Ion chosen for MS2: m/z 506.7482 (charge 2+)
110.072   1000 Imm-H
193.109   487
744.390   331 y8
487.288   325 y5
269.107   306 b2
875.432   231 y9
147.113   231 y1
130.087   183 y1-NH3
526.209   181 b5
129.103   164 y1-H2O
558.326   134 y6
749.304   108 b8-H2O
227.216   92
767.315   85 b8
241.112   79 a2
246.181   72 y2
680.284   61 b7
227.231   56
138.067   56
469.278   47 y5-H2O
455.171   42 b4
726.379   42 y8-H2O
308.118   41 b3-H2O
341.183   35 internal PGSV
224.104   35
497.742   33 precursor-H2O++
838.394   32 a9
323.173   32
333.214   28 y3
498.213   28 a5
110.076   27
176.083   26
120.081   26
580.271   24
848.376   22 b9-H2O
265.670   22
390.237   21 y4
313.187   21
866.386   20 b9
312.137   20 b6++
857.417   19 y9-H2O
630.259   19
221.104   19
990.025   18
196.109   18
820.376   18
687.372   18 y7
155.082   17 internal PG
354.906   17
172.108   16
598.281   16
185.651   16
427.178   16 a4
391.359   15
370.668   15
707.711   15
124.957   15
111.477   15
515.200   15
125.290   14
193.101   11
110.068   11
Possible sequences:
1. HMGEAPGSVK	99%
PTMs: none | Molecular formula: C42H69N13O14S | Matched intensity: 77% | Bonds covered: 9 of 9 | From protein: Junction plakoglobin a (jupa, Q9PVF7) | Protein positions: 4-13 | Taxon: Danio rerio | Measured neutral mass: 1011.482 Da | Peptide ends: one end was not made by the enzyme | Order taken from the database: none

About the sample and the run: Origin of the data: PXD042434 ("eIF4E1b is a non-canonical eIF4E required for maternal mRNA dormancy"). Sample from Danio rerio. enzyme=trypsin. How were the ions fragmented? By HCD.